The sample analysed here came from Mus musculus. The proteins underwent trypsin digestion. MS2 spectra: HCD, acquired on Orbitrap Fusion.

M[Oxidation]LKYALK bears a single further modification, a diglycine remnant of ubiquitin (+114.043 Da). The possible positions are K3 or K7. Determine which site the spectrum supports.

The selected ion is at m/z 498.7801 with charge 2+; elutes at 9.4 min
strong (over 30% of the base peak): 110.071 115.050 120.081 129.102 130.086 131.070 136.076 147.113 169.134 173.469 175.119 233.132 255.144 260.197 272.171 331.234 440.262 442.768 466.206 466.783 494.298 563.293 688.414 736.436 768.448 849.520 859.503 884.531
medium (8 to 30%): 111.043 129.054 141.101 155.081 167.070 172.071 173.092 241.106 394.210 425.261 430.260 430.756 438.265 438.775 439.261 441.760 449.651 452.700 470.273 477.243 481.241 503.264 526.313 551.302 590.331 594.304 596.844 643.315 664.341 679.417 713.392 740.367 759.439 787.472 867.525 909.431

Evidence: y1 at 147.113, y2 at 260.197 and y4 at 494.298. Fits K3. Does not fit K7. K3 bears the modification, and the peptide is M[Oxidation]LK[GG]YALK.

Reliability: very strong, 99%
Assignments: {"y1": 147.113, "y2": 260.197, "y3": 331.234, "y4": 494.298, "y5": 736.436, "y6": 849.520, "y6²⁺": 425.261, "b3": 503.264, "y1-H2O": 129.102, "y1-NH3": 130.086, "a2": 233.132, "prec-CH4SO²⁺": 466.783, "K[GG]YA internal": 477.243, "LK[GG]YA internal": 590.331, "immonium Y": 136.076}